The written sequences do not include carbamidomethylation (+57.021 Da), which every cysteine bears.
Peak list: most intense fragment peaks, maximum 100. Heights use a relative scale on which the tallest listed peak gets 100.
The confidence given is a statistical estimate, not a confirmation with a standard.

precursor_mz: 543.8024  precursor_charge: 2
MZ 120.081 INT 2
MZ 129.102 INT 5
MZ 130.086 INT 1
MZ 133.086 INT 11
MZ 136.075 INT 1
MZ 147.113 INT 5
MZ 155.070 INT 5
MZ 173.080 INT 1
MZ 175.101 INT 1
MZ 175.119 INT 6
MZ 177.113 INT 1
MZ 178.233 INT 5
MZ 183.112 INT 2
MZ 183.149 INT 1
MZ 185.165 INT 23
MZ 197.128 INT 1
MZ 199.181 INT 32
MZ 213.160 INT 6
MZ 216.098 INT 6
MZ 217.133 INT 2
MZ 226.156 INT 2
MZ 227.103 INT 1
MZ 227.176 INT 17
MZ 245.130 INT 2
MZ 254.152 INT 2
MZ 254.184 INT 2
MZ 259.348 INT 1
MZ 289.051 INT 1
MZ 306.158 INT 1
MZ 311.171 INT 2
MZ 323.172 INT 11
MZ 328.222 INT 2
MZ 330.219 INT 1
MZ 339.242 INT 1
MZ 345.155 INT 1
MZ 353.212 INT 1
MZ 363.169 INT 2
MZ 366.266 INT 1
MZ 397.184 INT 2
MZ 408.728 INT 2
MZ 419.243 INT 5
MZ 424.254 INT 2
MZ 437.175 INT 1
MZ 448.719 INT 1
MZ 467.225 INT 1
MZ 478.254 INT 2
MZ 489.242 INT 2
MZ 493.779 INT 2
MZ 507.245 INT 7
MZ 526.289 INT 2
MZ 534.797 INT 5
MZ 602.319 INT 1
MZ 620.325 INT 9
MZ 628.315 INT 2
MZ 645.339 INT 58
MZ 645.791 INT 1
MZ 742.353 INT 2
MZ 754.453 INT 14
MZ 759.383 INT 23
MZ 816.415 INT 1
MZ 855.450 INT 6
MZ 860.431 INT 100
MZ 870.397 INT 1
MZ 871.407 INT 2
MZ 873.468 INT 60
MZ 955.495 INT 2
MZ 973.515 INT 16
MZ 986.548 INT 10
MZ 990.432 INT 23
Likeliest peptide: ILTNPEIMR (confident, 99%)
Elemental formula: C47H83N13O14S | Theoretical neutral mass: 1085.5903 Da | Intensity explained: 55% | Bond coverage: 7 of 8 | Measured neutral mass: 1085.590 Da
Fragment assignments: y1 (175.12), y2 (306.16), y3 (419.24), y5 (645.34), y5^2 (323.17), y6 (759.38), y7 (860.43), y8 (973.52), b2 (227.18), b3 (328.22), y5-17 (628.32), y6-17 (742.35), y8-18 (955.50), y8-18^2 (478.25), b4-18 (424.25), a2 (199.18), precursor-18^2 (534.80), int(TN) (216.10), int(PE) (227.10), int(IM) (245.13)

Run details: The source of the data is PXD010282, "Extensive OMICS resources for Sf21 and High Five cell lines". Species in the dataset: Spodoptera frugiperda and Trichoplusia ni. The sample: strain: High Five; material: cells; extract: tryptic peptides, high pH reversed-phase prefractionated; method: MaxQuant Andromeda peak list, HCD FTMS. The protease here was trypsin. Fragment peaks have been charge-reduced to 1+ wherever their charge could be determined.